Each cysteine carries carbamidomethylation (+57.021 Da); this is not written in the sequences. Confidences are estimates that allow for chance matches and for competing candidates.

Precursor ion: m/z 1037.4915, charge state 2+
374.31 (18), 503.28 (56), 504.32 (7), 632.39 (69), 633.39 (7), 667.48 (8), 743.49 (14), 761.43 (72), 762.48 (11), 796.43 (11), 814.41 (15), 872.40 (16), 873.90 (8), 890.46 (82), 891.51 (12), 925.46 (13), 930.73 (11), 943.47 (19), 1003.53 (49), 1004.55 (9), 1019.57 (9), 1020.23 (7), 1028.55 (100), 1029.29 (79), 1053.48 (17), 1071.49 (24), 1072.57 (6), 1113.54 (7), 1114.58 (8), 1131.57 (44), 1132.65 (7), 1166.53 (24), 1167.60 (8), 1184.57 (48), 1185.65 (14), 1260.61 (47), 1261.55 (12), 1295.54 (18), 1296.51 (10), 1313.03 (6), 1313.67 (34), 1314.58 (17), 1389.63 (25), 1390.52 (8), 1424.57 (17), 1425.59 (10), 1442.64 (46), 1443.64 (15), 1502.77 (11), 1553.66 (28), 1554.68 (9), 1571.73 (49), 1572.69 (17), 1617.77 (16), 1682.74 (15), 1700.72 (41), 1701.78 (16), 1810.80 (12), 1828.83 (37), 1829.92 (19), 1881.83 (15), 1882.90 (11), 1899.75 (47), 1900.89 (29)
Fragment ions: 374.31 (y3), 503.28 (y4), 632.39 (y5), 761.43 (y6), 890.46 (y7), 1003.53 (y8), 1131.57 (y9), 1260.61 (y10), 1389.63 (y11), 1502.77 (y12), 1617.77 (y13), 873.90 (y14 2+), 930.73 (y15 2+), 814.41 (b7), 943.47 (b8), 1071.49 (b9), 1184.57 (b10), 1313.67 (b11), 1442.64 (b12), 1571.73 (b13), 1700.72 (b14), 1828.83 (b15), 1899.75 (b16), 872.40 (y7-H2O), 1113.54 (y9-H2O), 1114.58 (y9-NH3), 667.48 (b6-H2O), 796.43 (b7-H2O), 925.46 (b8-H2O), 1053.48 (b9-H2O), 1166.53 (b10-H2O), 1553.66 (b13-H2O), 1682.74 (b14-H2O), 1810.80 (b15-H2O), 1881.83 (b16-H2O), 1028.55 (p-H2O 2+), 504.32 (y4 13C), 633.39 (y5 13C), 762.48 (y6 13C), 891.51 (y7 13C), 1004.55 (y8 13C), 1072.57 (b9 13C), 1132.65 (y9 13C), 1185.65 (b10 13C), 1261.55 (y10 13C), 1314.58 (b11 13C), 1390.52 (y11 13C), 1443.64 (b12 13C), 1572.69 (b13 13C), 1701.78 (b14 13C), 1829.92 (b15 13C), 1900.89 (b16 13C)
Ranked matches:
* LTIEDLEEQLEEEEQAR | 0.99
Modifications: none; Calculated monoisotopic mass: 2072.9750 Da; Error: -3.1 ppm; Backbone bonds with an ion: 15 of 16; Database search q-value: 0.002; Protein: Non-muscle myosin II heavy chain (Q8SWQ7); Protein positions: 951-967; Precursor neutral mass: 2072.968 Da; Residues the ladder does not order: L1-T2

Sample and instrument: Source species: Doryteuthis pealeii. Experimental condition: extract: SDS-PAGE in-gel tryptic digest. Proteins were proteolysed with trypsin. Fragment spectra were generated by CID and measured on LTQ Orbitrap. Expect fragment mass errors of up to 0.5 m/z.